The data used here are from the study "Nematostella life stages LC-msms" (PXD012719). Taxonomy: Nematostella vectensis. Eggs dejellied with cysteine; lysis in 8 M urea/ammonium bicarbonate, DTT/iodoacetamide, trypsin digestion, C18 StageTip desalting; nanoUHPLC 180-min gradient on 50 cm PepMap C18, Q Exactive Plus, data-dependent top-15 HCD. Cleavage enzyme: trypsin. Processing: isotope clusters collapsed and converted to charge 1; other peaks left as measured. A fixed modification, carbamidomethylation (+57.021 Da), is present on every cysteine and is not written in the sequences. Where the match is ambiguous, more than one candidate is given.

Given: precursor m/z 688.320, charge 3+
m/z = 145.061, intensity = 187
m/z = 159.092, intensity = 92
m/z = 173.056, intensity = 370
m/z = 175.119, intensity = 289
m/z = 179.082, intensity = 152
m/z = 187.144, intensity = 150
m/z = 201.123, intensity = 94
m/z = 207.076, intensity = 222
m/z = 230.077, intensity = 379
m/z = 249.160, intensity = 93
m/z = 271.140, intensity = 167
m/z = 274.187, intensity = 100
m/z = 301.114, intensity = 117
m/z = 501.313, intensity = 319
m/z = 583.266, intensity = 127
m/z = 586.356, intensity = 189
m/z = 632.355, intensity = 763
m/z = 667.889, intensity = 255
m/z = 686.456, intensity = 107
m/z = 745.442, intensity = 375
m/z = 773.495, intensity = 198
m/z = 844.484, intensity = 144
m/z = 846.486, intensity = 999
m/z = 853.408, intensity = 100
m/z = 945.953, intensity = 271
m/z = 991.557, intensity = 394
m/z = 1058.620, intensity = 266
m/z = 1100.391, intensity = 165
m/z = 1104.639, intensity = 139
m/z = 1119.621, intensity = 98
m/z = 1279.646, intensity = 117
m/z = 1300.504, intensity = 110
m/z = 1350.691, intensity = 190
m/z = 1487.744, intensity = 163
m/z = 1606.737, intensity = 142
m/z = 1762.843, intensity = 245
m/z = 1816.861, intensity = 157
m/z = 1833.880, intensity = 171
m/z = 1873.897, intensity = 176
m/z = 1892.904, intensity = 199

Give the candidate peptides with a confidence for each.
(+43.01)-EGASMGHACSSVTLMNLVR (confidence 0.90)

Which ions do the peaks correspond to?
145.061,a1
173.056,b1
175.119,y1
201.123,int. VT
230.077,b2
274.187,y2
301.114,b3
501.313,y4
632.355,y5
745.442,y6
846.486,y7
945.953,y18++
1100.391,b11-H2O
1119.621,y10
1279.646,y11
1300.504,b13-H2O
1350.691,y12
1487.744,y13
1762.843,y16
1816.861,y17-NH3
1833.880,y17

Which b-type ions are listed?
b1, b2 and b3.

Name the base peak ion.
m/z 846.486 is assigned as y7, that is, the last 7 residues (TLMNLVR), charge 1+.